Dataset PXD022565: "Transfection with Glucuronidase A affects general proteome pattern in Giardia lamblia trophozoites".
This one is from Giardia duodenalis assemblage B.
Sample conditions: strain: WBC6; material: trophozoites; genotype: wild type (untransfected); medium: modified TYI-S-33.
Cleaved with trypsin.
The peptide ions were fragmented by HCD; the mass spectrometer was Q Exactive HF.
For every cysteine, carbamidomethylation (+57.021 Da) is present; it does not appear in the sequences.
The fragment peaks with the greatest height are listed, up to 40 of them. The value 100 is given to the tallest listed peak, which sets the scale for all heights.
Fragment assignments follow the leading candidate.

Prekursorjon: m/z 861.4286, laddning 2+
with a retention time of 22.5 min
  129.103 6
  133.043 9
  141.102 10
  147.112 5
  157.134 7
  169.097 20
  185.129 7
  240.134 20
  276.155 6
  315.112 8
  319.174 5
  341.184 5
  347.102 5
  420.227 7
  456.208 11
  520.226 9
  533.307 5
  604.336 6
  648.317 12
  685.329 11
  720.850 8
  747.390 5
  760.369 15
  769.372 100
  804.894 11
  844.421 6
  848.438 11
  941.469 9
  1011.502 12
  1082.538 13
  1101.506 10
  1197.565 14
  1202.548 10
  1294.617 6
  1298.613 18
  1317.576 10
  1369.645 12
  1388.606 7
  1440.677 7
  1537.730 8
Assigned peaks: 147.11 -> y1 | 276.16 -> y2 | 520.23 -> y4 | 648.32 -> y5 | 747.39 -> y6 | 848.44 -> y7 | 1011.50 -> y8 | 1082.54 -> y9 | 1197.57 -> y10 | 1298.61 -> y11 | 1369.65 -> y12 | 685.33 -> y12++ | 1440.68 -> y13 | 720.85 -> y13++ | 1537.73 -> y14 | 769.37 -> y14++ | 804.89 -> y15++ | 185.13 -> b2 | 129.10 -> y1-H2O | 760.37 -> y14-H2O++ | 157.13 -> a2 | 141.10 -> int(AP-CO) | 169.10 -> int(AP) | 240.13 -> int(APA) | 341.18 -> int(PAAT) | 456.21 -> int(PAATD)
Assignment: IAPAATDAYTVKDEEK (prob. 90%)
Modified residues: none
Order taken from the database: D13-E14